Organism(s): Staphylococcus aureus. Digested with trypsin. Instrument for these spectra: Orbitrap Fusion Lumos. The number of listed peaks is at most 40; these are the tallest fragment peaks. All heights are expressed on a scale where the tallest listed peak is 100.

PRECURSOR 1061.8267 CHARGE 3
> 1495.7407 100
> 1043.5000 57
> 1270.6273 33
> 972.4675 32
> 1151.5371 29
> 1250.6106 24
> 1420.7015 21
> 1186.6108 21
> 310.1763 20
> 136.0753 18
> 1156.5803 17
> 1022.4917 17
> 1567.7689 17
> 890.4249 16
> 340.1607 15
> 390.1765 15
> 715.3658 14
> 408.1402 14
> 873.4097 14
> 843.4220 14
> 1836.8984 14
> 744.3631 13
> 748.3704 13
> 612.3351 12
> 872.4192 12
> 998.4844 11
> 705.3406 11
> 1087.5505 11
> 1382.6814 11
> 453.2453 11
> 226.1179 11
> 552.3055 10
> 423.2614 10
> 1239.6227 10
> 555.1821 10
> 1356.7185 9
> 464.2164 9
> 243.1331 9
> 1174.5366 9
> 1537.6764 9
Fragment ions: y(2) 310.18 | y(3) 423.26 | y(4) 552.31 | y(5) 715.37 | y(6) 843.42 | y(7) 972.47 | y(8) 1043.50 | y(9) 1156.58 | y(10) 1270.63 | y(12) 1495.74 | y(12)++ 748.37 | b(8) 890.42 | b(6)-H2O 612.34 | b(7)-NH3 744.36 | b(8)-H2O 872.42 | b(8)-NH3 873.41 | PQ internal 226.12 | EI internal 243.13 | PQN internal 340.16 | YED internal 408.14 | PQNL internal 453.25 | immonium Y 136.08
Top candidate: QTVTSLMEIM[+15.9949]YEDMPQNLAEQYEIYK (0.50); QTVTSLMEIMYEDM[+15.9949]PQNLAEQYEIYK (0.35)
The fragments leave the site open.
Neutral mass: 3182.458 Da